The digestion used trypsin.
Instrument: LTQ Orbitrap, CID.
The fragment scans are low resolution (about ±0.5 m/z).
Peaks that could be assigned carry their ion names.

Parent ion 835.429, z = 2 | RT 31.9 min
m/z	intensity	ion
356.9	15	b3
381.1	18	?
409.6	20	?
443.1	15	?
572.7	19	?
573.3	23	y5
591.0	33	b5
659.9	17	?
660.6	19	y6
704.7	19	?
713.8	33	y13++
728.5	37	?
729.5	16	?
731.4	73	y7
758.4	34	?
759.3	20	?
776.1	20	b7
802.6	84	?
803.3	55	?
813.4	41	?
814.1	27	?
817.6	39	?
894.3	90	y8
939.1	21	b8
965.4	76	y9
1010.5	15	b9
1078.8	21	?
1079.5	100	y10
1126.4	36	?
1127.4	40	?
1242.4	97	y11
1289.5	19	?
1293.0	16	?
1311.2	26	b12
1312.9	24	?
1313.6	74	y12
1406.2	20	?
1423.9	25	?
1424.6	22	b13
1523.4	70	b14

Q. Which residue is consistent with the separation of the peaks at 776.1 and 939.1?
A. Spacing 163.0 -> tyrosine (Y), residue mass 163.1.

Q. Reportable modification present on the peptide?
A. No, none.

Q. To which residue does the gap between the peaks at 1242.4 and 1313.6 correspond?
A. The separation is 71.2, consistent with alanine (A) at residue mass 71.0.

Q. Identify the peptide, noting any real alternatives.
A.
* ENIAYNAYASDVIVK (prob. 0.99)

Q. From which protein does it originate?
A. Ribosomal protein L11 methyltransferase (prmA, A0A2T5IKE9), residues 216 to 230.

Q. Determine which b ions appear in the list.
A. b3, b5, b7, b8, b9, b12, b13 and b14.

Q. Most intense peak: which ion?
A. That peak, m/z 1079.5, is y10: the last 10 residues (NAYASDVIVK), charge 1+.